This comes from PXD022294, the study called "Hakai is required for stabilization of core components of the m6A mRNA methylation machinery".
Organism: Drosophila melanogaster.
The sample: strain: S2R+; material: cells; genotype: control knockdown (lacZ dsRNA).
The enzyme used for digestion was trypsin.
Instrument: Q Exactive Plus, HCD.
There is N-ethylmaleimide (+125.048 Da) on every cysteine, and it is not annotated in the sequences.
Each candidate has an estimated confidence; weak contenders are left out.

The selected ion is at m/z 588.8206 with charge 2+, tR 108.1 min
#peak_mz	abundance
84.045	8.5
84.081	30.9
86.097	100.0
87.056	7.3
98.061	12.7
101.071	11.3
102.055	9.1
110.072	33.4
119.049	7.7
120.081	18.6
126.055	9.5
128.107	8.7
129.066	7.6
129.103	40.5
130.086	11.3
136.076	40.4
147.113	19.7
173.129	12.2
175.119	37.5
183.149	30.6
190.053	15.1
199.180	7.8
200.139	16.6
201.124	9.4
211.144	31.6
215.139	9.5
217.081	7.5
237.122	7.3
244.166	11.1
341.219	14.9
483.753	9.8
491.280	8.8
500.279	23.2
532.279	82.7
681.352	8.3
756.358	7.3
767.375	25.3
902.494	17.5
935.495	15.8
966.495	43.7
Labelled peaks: 147.113: y1 +K | 756.358: y6 | 966.495: y8 +PI | 483.753: y8++ | 532.279: y9++ +P | 211.144: b2 +IP | 129.103: y1-H2O | 130.086: y1-NH3 | 200.139: y2-H2O | 201.124: y2-NH3 | 902.494: y8-CH4SO | 500.279: y9-CH4SO++ | 183.149: a2 | 84.045: immonium E-H2O | 84.081: immonium K-NH3 | 86.097: immonium L/I | 102.055: immonium E | 136.076: immonium Y
Best hit: IPPIVYEM[Oxidation]AK - probable
PTMs: oxidation on M8
Mass error: +0.5 ppm
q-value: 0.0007
Taxon: Drosophila melanogaster
Residues whose order the peaks leave open: P3-I4, V5-A9